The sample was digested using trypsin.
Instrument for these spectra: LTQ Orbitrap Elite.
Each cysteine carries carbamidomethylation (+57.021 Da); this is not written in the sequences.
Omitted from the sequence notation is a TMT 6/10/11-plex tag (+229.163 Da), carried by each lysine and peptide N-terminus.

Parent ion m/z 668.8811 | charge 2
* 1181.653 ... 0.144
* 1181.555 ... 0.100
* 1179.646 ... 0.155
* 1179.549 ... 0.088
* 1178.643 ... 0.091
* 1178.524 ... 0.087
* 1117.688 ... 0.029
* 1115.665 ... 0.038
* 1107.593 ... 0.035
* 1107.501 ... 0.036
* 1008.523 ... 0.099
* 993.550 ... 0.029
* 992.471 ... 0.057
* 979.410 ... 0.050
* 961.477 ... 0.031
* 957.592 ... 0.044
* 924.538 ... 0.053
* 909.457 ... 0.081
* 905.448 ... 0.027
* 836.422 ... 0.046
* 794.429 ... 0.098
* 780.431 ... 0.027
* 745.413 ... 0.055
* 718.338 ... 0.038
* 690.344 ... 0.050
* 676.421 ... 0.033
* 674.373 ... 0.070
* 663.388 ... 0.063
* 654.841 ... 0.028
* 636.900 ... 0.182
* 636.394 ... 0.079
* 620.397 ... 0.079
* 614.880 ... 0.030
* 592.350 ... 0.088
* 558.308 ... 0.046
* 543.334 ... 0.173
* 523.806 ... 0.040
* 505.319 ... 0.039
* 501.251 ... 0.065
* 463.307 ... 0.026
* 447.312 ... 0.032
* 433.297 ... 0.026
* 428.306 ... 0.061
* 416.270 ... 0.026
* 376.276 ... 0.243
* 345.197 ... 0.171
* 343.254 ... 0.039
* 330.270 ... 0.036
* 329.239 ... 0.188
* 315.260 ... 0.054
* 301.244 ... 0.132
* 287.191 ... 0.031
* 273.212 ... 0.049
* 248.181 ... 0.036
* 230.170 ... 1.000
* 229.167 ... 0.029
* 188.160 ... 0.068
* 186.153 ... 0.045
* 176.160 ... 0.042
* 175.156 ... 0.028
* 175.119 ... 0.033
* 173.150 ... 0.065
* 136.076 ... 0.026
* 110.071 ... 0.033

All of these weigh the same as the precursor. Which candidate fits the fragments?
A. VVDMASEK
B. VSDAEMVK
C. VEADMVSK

VVDMASEK (A).

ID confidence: 99%
Peak annotations:
376.28,y_1
505.32,y_2
592.35,y_3
663.39,y_4
794.43,y_5
909.46,y_6
1008.52,y_7
329.24,b_1
428.31,b_2
543.33,b_3
674.37,b_4
745.41,b_5
301.24,a_1
230.17,whole tag